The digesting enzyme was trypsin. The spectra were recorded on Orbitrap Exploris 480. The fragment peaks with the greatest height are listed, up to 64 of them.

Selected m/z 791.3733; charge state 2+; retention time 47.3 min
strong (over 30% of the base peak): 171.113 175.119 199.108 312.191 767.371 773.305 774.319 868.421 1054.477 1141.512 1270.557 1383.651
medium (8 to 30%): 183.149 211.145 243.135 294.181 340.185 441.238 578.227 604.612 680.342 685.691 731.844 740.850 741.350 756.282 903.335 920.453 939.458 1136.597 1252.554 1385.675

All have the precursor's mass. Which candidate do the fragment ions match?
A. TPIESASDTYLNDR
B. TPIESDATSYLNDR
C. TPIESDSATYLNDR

Choice B, TPIESDATSYLNDR. Looking at matched b and y ions, we get 10 for A, 13 for B and 11 for C.

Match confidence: 99%
What each peak is: 175.119 = y1; 680.342 = y5; 767.371 = y6; 868.421 = y7; 939.458 = y8; 1054.477 = y9; 1141.512 = y10; 1270.557 = y11; 1383.651 = y12; 740.850 = y13^2+; 199.108 = b2; 312.191 = b3; 441.238 = b4; 1252.554 = y11-18; 731.844 = y13-18^2+; 294.181 = b3-18; 171.113 = a2; 183.149 = int PI-28; 211.145 = int PI; 243.135 = int IE; 340.185 = int PIE; 741.350 = y13^2+ isotope